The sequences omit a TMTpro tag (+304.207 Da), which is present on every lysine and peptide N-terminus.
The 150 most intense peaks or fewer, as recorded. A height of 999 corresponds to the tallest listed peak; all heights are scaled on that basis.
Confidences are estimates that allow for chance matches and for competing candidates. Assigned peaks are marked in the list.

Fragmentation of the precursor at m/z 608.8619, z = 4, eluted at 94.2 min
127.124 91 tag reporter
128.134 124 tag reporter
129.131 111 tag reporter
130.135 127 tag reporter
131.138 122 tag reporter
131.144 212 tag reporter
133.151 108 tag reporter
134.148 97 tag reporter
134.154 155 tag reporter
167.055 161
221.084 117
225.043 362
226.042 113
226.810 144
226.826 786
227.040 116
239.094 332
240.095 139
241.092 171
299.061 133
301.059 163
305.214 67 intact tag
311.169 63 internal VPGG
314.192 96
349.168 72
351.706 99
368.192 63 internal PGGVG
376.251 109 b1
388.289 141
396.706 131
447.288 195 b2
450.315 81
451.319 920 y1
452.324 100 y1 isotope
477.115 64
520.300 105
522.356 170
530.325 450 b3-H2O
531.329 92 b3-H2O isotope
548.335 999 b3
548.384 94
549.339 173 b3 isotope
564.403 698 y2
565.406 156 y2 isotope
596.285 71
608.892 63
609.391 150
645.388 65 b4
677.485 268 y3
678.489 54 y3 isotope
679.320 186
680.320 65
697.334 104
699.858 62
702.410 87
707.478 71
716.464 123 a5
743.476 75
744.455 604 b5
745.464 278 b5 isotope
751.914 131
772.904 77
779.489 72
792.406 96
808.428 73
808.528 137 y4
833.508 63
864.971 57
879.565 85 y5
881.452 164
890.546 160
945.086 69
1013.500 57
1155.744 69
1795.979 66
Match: AATPVPGGVGPMTIAMLLK
How sure: high, 99%
Mods: only the fixed ones | Theoretical neutral mass: 2431.4192 Da | Error: -0.3 ppm | Share of listed intensity explained: 54% | Bonds covered: 10 of 18 | Protein: Bifunctional protein FolD (folD, Q6MI74) | Residues: 255-273 | Protein's organism: Bdellovibrio bacteriovorus | Measured neutral mass: 2431.418 Da

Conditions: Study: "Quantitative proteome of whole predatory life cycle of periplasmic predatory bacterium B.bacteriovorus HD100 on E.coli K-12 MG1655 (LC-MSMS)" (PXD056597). The sample material stems from Bdellovibrio bacteriovorus HD100. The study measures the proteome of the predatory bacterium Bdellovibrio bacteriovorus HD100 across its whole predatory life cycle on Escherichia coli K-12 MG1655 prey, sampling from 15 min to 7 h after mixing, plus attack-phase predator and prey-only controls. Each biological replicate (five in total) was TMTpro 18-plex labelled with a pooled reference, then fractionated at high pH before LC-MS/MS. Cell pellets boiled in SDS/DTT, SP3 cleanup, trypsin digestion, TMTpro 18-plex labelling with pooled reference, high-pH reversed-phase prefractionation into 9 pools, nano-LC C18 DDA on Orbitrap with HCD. Sample details: strain: HD100 and K-12 MG1655; material: cell pellet; genotype: wild type; medium: Ca/HEPES buffer. Digestion was done with trypsin. Instrument used: Orbitrap Fusion Lumos.